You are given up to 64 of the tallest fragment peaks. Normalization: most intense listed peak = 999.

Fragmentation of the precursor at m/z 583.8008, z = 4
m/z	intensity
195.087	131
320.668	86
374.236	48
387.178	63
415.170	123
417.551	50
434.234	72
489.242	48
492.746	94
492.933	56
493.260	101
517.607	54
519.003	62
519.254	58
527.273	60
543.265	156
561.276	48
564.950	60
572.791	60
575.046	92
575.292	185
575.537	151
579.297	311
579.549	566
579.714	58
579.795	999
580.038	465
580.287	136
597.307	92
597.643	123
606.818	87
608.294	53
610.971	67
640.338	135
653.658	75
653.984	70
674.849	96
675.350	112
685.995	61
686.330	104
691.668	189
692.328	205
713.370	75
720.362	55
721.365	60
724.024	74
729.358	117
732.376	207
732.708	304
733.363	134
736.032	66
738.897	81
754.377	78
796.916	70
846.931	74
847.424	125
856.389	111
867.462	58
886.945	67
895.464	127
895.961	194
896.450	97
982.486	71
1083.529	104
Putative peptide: HGGYKPTDKHKTDLNHENLK, confident
Modified residues: none
Molecular formula: C101H158N32O32
Explained intensity: 67%
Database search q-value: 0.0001
Taxon: Mus musculus
Measured neutral mass: 2331.174 Da
Residues whose order the peaks leave open: G3-Y4, T7-D8, H16-E17
Assignments:
y3 +NLK 374.236
y5 +HE 640.338
y6 +N 754.377
y7 +L 867.462
y7++ 434.234
y8 +D 982.486
y9 +T 1083.529
y11++ +HK 674.849
y12++ +K 738.897
y12+++ 492.933
y15++ +PTD 895.464
y15+++ 597.307
y18+++ +GYK 713.370
y19+++ +G 732.376
b2 +HG 195.087
b4 +GY 415.170
b5 +K 543.265
b6++ +P 320.668
b8 +TD 856.389
b9++ +K 492.746
b10++ +H 561.276
b13++ +KTD 733.363
b13+++ 489.242
b15++ +LN 846.931
b15+++ 564.950
b17+++ +HE 653.658
b18+++ +N 691.668
b19+++ +L 729.358
y15-NH3++ 886.945
a4 387.178
precursor-H2O++++ 579.297
precursor-NH3++++ 579.549
precursor-NH3++++ 13C 579.795
y15+++ 13C 597.643
y11++ 13C 675.350
y19+++ 13C 732.708
y15++ 13C 895.961

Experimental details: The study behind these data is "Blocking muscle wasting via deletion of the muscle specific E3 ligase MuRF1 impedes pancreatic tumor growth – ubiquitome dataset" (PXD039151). Sample species: Mus musculus. Experimental condition: material: tibialis anterior muscle (pooled); extract: diGly (K-ε-GG) ubiquitin remnant peptide enrichment. Digested with trypsin. Instrument = Orbitrap Fusion Lumos; fragmentation = HCD.